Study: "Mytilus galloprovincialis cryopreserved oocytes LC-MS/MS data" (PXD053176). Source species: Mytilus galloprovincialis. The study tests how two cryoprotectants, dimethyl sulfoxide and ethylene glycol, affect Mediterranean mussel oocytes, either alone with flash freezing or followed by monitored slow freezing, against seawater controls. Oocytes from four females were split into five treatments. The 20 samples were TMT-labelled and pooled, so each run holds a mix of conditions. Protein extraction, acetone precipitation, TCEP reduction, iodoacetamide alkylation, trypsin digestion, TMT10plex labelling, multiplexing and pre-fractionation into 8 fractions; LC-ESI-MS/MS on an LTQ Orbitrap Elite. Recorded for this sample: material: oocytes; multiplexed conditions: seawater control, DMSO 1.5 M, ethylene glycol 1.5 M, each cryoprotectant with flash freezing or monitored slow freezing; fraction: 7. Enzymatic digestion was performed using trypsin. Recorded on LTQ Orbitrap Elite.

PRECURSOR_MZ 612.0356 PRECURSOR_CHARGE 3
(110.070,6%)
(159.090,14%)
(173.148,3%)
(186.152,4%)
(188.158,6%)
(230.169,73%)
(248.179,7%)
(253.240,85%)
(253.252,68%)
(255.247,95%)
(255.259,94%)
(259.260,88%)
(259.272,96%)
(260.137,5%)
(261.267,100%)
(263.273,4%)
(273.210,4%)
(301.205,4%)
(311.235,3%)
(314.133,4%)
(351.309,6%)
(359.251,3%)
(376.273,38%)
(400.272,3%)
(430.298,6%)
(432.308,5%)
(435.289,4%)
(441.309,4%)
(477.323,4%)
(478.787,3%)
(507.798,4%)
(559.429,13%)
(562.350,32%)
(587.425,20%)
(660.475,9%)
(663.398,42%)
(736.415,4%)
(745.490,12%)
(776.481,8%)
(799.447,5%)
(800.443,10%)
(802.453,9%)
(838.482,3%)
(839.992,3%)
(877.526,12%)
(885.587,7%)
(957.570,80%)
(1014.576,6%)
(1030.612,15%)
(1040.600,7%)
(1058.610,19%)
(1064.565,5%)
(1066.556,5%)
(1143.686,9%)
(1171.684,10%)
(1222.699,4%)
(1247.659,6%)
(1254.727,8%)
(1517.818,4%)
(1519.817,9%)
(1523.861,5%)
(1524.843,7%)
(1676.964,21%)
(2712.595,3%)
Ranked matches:
* [TMT6plex]-K[TMT6plex]TGPDTITWK[TMT6plex] (0.99)
PTMs: a TMT 6/10/11-plex tag on the N-terminus, a TMT 6/10/11-plex tag on K1 and a TMT 6/10/11-plex tag on K10; Molecular formula: C76[13C]12H143N16[15N]3O22; Monoisotopic mass: 1833.0969 Da; Matched intensity: 31%; Bond coverage: 7 of 9; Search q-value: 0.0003; Precursor neutral mass: 1833.085 Da; Order not shown by the fragments: T2-G3, P4-D5
Fragment annotation:
ion	m/z
y1+	376.273
y2+	562.350
y3+	663.398
y4+	776.481
y5+	877.526
b1+	587.425
b3+	745.490
b5+	957.570
b6+	1058.610
b6-H2O+	1040.600
b8-H2O+	1254.727
a1+	559.429
a2+	660.475
PDT internal	314.133
imm W	159.090
tag ion	230.169